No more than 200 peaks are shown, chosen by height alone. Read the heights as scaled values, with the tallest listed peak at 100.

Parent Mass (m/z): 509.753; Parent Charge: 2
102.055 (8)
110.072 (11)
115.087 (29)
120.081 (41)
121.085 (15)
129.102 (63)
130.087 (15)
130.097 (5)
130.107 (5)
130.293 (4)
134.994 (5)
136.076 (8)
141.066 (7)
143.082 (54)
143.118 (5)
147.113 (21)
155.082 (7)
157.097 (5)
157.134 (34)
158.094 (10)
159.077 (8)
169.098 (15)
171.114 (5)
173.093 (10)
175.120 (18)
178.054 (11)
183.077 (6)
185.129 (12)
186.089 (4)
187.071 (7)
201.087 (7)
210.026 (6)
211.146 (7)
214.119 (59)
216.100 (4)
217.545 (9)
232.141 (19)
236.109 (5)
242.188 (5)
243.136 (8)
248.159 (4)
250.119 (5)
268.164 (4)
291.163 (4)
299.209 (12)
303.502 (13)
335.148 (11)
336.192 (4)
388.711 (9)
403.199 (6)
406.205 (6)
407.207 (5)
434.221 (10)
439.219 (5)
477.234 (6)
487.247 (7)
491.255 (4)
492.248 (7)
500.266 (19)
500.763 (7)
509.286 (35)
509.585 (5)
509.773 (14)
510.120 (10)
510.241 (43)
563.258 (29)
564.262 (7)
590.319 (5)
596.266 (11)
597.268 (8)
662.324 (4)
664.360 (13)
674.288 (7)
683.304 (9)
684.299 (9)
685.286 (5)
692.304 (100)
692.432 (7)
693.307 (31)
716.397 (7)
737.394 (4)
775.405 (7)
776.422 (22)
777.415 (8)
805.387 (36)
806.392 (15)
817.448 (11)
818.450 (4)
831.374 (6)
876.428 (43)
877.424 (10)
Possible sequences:
- AAAIQ[Deamidated]EVC[Carbamidomethyl]R, near certain, 99%
Formula: C41H71N13O15S
Calculated mass: 1017.4913 Da
Precursor neutral mass: 1017.491 Da
Order taken from the database: none
Assigned peaks: 692.304 is y5+; 214.119 is b3+; 143.082 is b2+; 876.428 is y7+; 805.387 is y6+; 157.134 is int(AI-CO); 693.307 is y5+ isotope; 115.087 is a2+; 563.258 is y4+; 175.120 is y1+; 806.392 is y6+ isotope; 185.129 is int(AI); 335.148 is y2+; 434.221 is y3+; 158.094 is y1-NH3+; 877.424 is y7+ isotope; 243.136 is int(IQ[Deamidated]); 102.055 is Imm-E; 674.288 is y5-H2O+; 564.262 is y4+ isotope; 403.199 is y6++; 439.219 is b5-NH3+

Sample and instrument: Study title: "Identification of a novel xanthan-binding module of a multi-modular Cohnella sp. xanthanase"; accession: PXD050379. The sample was obtained from Cohnella sp. A xanthan-degrading Cohnella sp. isolate from spoiled food thickener was grown on LB, glucose mineral medium or xanthan mineral medium. Culture supernatant secretomes (three biological replicates per medium) were compared by label-free proteomics to find xanthan-induced enzymes, leading to the xanthanase CspXan9 and its novel CBM66 xanthan-binding module. Culture supernatants in LDS buffer, short NuPAGE run, in-gel trypsin digestion; nanoLC C18 110 min gradient on Q Exactive HF-X, positive DDA HCD; MaxQuant LFQ. Sample conditions: strain: 56 VKM B-36720; genome: JAZDQE000000000; material: culture supernatant (secretome); extract: in-gel tryptic digest. Cleaved with trypsin. Dissociation method: HCD.